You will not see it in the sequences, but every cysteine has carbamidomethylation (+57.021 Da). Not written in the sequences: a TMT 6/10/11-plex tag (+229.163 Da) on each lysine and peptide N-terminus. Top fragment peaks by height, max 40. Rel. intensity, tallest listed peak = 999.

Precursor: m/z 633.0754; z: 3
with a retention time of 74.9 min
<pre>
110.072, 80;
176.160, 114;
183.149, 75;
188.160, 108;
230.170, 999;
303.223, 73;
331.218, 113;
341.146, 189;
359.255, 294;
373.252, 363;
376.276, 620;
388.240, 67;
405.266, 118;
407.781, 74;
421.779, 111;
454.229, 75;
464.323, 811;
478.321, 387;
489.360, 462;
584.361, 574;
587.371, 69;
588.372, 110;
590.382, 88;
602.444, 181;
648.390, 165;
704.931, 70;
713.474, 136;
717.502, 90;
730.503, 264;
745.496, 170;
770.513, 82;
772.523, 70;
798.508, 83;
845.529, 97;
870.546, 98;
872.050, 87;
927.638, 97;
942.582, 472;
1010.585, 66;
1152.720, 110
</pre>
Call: TGKPIPDQLLK
P(correct): 99%
Modifications: only the fixed ones
Elemental formula: C79[13C]12H156N17[15N]3O22
Intensity explained: 70%
From protein: 3-hydroxyanthranilate 3,4-dioxygenase (HAAO, P46952)
Residues: 156-166
Taxon: Homo sapiens
Residues whose order the peaks leave open: none
Assignments: {"whole tag": 230.170, "y1": 376.276, "b7(2+)": 584.361, "y6": 942.582, "y2": 489.360, "b5(2+)": 478.321, "b3(2+)": 373.252, "y4": 730.503, "internal-PDQ": 341.146, "y3": 602.444, "b3": 745.496, "b8(2+)": 648.390, "y4-NH3": 713.474, "b1": 331.218, "b4(2+)": 421.779, "y8": 1152.720, "y5": 845.529, "a3": 717.502, "internal-IPDQ": 454.229, "a1": 303.223, "b9(2+)": 704.931, "b2": 388.240}

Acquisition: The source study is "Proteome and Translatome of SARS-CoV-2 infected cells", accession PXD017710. Material from Homo sapiens was analysed. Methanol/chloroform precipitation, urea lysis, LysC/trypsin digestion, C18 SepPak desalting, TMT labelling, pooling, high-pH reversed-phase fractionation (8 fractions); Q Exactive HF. Conditions of this sample: run type: fraction series; material: cells; fraction: 7. The protease here was trypsin. Instrument: Q Exactive HF; fragmentation: HCD.